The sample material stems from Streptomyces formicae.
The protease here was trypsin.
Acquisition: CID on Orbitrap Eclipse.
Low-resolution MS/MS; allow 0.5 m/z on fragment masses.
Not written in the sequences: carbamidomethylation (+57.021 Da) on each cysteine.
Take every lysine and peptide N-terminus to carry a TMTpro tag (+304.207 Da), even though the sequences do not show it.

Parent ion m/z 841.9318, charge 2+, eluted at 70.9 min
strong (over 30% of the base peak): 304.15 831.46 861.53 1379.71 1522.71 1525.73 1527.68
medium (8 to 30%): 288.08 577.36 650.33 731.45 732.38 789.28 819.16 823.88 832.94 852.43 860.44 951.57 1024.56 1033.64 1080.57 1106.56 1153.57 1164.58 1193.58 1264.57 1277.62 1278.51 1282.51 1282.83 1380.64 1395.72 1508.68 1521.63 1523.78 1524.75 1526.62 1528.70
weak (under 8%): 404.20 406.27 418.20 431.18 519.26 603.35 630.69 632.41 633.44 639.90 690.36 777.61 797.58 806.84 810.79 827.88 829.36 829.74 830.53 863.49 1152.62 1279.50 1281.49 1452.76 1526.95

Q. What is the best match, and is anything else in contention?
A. TLMSDVEIADER
Estimated confidence: secure

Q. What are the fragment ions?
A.
304.15	y2
406.27	b1
519.26	b2
603.35	y5
632.41	b3-18
650.33	b3
732.38	y6
831.46	y7
832.94	prec-18(2+)
852.43	b5
951.57	b6
1033.64	y9
1080.57	b7
1164.58	y10
1193.58	b8
1264.57	b9
1277.62	y11
1278.51	y11 isotope
1379.71	b10
1380.64	b10 isotope
1508.68	b11